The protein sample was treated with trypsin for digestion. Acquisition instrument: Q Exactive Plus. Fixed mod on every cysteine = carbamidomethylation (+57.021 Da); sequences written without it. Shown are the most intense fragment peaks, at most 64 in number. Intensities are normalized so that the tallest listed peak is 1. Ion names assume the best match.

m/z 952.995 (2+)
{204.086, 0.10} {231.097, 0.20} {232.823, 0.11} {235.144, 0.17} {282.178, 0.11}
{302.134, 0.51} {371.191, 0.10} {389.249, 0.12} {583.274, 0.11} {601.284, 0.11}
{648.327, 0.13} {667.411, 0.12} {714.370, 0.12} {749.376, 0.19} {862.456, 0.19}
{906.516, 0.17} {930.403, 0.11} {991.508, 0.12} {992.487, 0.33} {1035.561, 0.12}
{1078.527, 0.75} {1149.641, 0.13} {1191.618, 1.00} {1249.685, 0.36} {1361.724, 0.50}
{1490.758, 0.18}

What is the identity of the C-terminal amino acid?
Arginine, written R.

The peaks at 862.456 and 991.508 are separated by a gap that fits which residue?
Peak-to-peak difference 129.052; matches glutamate (E), residue mass 129.043.

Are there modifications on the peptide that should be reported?
No reportable modification.

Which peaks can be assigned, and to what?
- 389.249: y_3
- 648.327: y_6
- 749.376: y_7
- 862.456: y_8
- 991.508: y_9
- 1078.527: y_10
- 1191.618: y_11
- 1361.724: y_13
- 1490.758: y_14
- 231.097: b_2
- 302.134: b_3
- 601.284: b_6
- 714.370: b_7
- 583.274: b_6-H2O
- 371.191: int(ALEG)

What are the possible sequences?
TEALEGILSEITGSDITR
Reliability: very strong, 99%

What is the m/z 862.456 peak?
mz=862.456; ion=y_8; description=the last 8 residues (ITGSDITR), charge 1+

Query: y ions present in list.
y3, y6, y7, y8, y9, y10, y11, y13 and y14.

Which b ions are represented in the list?
b2, b3, b6 and b7.

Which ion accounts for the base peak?
Ion: y_11. m/z: 1191.618. Corresponds to the last 11 residues (LSEITGSDITR), charge 1+.